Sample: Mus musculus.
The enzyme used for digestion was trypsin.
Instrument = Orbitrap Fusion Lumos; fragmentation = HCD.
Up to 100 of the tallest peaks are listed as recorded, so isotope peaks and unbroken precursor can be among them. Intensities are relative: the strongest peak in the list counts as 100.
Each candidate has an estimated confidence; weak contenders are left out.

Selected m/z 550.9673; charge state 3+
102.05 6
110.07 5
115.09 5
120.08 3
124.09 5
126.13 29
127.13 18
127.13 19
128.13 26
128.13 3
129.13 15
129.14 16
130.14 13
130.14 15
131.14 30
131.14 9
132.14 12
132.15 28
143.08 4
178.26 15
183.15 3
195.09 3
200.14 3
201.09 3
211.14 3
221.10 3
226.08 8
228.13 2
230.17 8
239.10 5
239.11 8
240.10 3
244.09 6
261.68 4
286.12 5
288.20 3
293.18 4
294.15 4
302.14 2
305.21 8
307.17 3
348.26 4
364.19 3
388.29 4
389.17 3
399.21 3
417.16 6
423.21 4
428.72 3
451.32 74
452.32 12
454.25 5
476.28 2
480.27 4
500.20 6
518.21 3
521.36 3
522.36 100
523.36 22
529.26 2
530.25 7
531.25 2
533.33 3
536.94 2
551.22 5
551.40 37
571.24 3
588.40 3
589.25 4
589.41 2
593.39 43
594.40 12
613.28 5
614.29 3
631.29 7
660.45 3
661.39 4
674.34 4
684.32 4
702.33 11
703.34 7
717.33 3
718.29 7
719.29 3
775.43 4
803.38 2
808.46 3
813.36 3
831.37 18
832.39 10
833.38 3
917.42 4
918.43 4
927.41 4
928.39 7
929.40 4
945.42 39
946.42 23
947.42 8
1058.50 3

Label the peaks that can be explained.
y1 at 451.32 | y2 at 522.36 | y2^2 at 261.68 | y3 at 593.39 | b2 at 211.14 | b4 at 399.21 | b5 at 530.25 | b6 at 631.29 | b7 at 702.33 | b8 at 831.37 | b9 at 945.42 | b10 at 1058.50 | b6-18 at 613.28 | b7-18 at 684.32 | b8-18 at 813.36 | b9-18 at 927.41 | b9-17 at 928.39 | a2 at 183.15 | a7 at 674.34 | a8 at 803.38 | a9 at 917.42 | internal AA-28 at 115.09 | internal AA at 143.08 | internal NL-28 at 200.14 | internal AE at 201.09 | internal EN-18 at 226.08 | internal NL at 228.13 | internal EN at 244.09 | internal PMG at 286.12 | internal TAE at 302.14 | internal PMGM at 417.16 | internal PMGMT at 518.21 | internal PMGMTA at 589.25 | imm E at 102.05 | whole tag at 305.21 | tag reporter at 126.13 | tag reporter at 127.13 | tag reporter at 127.13 | tag reporter at 128.13 | tag reporter at 128.13 | tag reporter at 129.13 | tag reporter at 129.14 | tag reporter at 130.14 | tag reporter at 130.14 | tag reporter at 131.14 | tag reporter at 131.14 | tag reporter at 132.14 | tag reporter at 132.15 | y1 iso1 at 452.32 | y2 iso1 at 523.36 | b5 iso1 at 531.25 | y3 iso1 at 594.40 | b6-18 iso1 at 614.29 | b7 iso1 at 703.34 | a9 iso1 at 918.43 | b9-17 iso1 at 929.40 | b9 iso1 at 946.42 | b9 iso2 at 947.42

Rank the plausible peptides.
1) LPMGMTAENLAAK(tmtpro), probability 99%

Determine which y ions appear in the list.
y1, y2 and y3.